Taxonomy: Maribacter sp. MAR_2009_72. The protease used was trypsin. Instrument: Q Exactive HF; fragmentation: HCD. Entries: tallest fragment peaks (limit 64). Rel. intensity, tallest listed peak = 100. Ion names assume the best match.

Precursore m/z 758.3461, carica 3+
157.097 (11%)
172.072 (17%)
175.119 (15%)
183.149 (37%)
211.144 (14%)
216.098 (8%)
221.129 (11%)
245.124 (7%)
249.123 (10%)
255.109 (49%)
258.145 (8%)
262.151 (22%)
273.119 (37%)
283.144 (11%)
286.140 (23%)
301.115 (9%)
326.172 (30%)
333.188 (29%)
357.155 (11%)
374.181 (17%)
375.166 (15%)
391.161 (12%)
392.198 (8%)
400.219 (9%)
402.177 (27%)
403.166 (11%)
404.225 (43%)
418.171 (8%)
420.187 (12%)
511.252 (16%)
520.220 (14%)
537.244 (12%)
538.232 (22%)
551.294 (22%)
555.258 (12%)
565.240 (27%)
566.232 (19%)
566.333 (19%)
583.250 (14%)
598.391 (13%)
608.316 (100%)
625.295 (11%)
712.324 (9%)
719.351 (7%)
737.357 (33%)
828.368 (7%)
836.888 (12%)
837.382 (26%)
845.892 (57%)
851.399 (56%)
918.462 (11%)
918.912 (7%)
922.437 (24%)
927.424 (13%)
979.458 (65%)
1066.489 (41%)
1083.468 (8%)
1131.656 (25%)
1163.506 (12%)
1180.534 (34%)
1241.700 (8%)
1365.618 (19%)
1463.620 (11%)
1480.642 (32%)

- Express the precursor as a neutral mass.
  Multiplying (m/z − 1.00728) by 3 gives a neutral mass of 2272.016 Da.

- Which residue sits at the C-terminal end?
  R = arginine.

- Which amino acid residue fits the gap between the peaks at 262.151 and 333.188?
  A residue mass of 71.037, that of alanine (A), matches the observed gap of 71.037.

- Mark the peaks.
  - 172.072: b2
- 175.119: y1
- 183.149: int. PI-CO
- 211.144: int. PI
- 216.098: int. NT
- 221.129: int. TF-CO
- 245.124: a3
- 249.123: int. TF
- 255.109: b3-H2O
- 262.151: y2
- 273.119: b3
- 286.140: int. IDG
- 301.115: int. DGQ
- 326.172: int. PID
- 333.188: y3
- 402.177: b4-H2O
- 404.225: y4
- 420.187: b4
- 511.252: int. PIDGQ
- 551.294: y5
- 555.258: a5
- 565.240: b5-H2O
- 583.250: b5
- 608.316: y6
- 625.295: int. PIDGQN
- 719.351: y7-H2O
- 737.357: y7
- 836.888: y17-H2O++
- 837.382: y17-NH3++
- 845.892: y17++
- 851.399: y8
- 918.912: y18-NH3++
- 922.437: y9
- 927.424: y18++
- 979.458: y10
- 1066.489: y11
- 1163.506: y12-NH3
- 1180.534: y12
- 1365.618: y14
- 1463.620: y15-NH3
- 1480.642: y15

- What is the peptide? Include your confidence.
  GNTFYPIDGQNSGANEGFAASR [99%]